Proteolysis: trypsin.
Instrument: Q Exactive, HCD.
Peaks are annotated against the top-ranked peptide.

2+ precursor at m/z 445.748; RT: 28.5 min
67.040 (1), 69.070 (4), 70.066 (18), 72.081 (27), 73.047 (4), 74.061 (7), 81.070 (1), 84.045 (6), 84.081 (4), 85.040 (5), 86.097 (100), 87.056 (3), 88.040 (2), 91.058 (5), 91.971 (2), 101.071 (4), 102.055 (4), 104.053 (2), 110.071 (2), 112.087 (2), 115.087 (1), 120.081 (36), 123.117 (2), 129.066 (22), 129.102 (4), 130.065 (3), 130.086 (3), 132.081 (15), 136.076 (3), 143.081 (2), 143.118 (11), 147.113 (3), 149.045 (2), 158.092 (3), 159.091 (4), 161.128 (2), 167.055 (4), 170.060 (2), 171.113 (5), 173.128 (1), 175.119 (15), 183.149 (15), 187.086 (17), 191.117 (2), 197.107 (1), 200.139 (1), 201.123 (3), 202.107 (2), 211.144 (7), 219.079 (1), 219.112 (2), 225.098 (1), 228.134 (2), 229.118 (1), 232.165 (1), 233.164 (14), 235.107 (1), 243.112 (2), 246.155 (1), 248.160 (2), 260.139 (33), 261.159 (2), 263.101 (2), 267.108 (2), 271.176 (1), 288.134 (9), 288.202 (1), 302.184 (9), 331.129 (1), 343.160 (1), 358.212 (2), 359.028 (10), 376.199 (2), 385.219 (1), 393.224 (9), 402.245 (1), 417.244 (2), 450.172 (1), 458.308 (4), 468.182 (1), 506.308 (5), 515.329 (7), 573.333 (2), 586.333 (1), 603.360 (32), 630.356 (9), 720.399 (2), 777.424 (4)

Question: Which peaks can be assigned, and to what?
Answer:
* 70.066 = Imm-P
* 74.061 = a1
* 86.097 = Imm-L/I
* 112.087 = Imm-R-NH3
* 120.081 = Imm-F
* 158.092 = y1-NH3
* 159.091 = Imm-W
* 175.119 = y1
* 183.149 = int. PI-CO
* 191.117 = int. FA-CO
* 211.144 = int. PI
* 219.112 = int. FA
* 233.164 = int. IF-CO
* 246.155 = y2
* 260.139 = a2
* 261.159 = int. IF
* 288.134 = b2
* 302.184 = y5^2+
* 358.212 = int. PIF
* 376.199 = y3-NH3
* 393.224 = y3
* 506.308 = y4
* 586.333 = y5-NH3
* 603.360 = y5

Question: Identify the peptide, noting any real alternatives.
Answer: TWPIFAR - 0.95

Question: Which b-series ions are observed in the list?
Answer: b2.